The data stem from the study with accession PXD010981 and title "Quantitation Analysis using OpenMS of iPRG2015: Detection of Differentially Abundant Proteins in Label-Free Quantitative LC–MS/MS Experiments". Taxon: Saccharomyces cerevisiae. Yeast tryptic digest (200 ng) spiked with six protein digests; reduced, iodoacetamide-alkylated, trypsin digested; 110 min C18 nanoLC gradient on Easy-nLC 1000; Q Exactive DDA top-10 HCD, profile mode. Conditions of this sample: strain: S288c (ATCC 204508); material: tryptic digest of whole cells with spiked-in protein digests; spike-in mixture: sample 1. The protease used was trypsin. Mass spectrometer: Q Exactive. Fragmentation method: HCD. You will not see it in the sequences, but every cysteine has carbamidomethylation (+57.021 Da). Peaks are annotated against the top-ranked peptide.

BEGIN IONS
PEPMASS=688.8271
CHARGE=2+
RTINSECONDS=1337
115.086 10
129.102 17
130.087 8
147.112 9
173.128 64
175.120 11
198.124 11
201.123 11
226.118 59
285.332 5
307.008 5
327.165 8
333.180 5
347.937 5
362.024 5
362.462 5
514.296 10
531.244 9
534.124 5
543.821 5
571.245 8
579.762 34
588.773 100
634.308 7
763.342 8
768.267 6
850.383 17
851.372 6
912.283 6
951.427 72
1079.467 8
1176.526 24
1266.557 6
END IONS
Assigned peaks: 147.112 y1, 634.308 y5, 763.342 y6, 850.383 y7, 951.427 y8, 1079.467 y9, 1176.526 y10, 588.773 y10^2, 201.123 b2, 129.102 y1-18, 130.087 y1-17, 531.244 y9-18^2, 579.762 y10-18^2, 173.128 a2, 198.124 internal PQ-28, 226.118 internal PQ, 327.165 internal PQT
Peptide call: TVPQTSEQETEK - 99%
Formula: C56H93N15O25; Mass error: -5.1 ppm; Matched intensity: 82%; Bond coverage: 7 of 11; Observed mass: 1375.640 Da